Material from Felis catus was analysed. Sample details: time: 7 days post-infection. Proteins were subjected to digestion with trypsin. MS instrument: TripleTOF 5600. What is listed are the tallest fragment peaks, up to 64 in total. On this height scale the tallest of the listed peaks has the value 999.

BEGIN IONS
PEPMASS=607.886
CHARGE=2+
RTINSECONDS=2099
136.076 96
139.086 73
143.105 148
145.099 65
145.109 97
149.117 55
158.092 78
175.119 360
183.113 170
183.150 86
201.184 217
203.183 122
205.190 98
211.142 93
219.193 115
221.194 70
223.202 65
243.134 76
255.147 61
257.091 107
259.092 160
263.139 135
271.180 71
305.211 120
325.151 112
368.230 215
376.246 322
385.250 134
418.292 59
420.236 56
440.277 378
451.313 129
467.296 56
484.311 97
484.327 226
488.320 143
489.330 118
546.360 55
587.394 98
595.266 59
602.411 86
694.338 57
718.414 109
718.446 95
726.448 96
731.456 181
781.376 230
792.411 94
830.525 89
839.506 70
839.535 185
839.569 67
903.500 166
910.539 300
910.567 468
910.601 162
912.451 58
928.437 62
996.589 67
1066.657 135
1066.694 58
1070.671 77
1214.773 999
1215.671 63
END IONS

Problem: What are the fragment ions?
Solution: 175.119 -> y1; 385.250 -> y3; 484.327 -> y4; 726.448 -> y6; 839.535 -> y7; 376.246 -> b1; 489.330 -> b2; 602.411 -> b3; 731.456 -> b4; 830.525 -> b5; 158.092 -> y1-NH3; 271.180 -> y2-NH3; 368.230 -> y3-NH3; 467.296 -> y4-NH3; 1214.773 -> precursor; 305.211 -> cleaved tag

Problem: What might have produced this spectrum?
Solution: (+304.21)-ALLEVPLR, 0.99

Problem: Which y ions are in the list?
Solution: y1, y3, y4, y6 and y7.